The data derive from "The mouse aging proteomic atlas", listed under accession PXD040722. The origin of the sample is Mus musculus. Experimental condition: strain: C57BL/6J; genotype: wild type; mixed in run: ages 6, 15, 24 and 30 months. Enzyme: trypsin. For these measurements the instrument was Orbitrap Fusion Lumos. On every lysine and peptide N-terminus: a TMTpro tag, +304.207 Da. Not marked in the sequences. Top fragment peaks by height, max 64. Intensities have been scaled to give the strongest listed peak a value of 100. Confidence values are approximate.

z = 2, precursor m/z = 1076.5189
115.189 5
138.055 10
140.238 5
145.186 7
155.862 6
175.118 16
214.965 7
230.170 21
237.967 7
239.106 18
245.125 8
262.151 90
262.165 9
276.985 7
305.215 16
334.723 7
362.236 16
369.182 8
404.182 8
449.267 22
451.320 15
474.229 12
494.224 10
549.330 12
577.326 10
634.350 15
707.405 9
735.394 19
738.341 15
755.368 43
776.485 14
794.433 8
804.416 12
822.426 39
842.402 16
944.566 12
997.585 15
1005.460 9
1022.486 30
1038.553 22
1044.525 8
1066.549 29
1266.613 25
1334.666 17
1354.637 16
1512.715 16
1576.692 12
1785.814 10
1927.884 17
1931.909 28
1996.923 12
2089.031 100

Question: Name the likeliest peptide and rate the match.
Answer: {"GSQGTSPFPM(+15.99)SPPSPDSR": "99%"}

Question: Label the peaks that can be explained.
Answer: [(175.118, "y1"), (245.125, "y2-17"), (262.151, "y2"), (305.215, "intact tag"), (362.236, "b1"), (449.267, "b2"), (474.229, "y4"), (494.224, "internal PPSPD"), (549.330, "a3"), (577.326, "b3"), (634.350, "b4"), (707.405, "a5"), (735.394, "b5"), (738.341, "y7-17"), (755.368, "y7"), (794.433, "a6"), (804.416, "b6-18"), (822.426, "b6"), (842.402, "y8"), (1022.486, "y10-64"), (1038.553, "a8"), (1044.525, "precursor-64^2"), (1066.549, "b8"), (1266.613, "y12-64")]

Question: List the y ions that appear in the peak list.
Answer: y1, y2, y4, y7 and y8.